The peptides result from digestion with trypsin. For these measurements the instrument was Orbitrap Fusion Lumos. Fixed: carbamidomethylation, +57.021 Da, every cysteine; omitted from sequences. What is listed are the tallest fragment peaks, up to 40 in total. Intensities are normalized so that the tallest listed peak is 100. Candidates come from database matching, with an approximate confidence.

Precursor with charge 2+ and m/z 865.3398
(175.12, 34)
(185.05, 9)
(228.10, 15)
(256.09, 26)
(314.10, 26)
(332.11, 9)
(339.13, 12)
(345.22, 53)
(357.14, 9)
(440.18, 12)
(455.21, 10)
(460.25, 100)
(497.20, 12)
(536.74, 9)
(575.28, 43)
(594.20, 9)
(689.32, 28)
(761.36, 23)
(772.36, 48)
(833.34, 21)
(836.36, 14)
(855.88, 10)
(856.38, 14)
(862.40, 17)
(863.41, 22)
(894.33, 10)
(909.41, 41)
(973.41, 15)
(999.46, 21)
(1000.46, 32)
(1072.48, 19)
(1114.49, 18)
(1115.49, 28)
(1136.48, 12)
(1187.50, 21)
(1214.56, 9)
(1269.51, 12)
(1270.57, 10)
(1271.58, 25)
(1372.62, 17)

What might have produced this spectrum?
N(deam)SEFDYHM(ox)NDDLGR 98%

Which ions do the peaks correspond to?
175.12 = y1, 185.05 = b2-H2O, 314.10 = b3-H2O, 332.11 = b3, 345.22 = y3, 460.25 = y4, 575.28 = y5, 594.20 = b5, 689.32 = y6, 772.36 = y7-CH4SO, 833.34 = precursor-CH4SO^2+, 836.36 = y7, 894.33 = b7, 909.41 = y8-CH4SO, 973.41 = y8, 1072.48 = y9-CH4SO, 1136.48 = y9, 1187.50 = y10-CH4SO

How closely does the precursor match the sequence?
With a calculated m/z of 865.3416, the error comes to -2.0 ppm.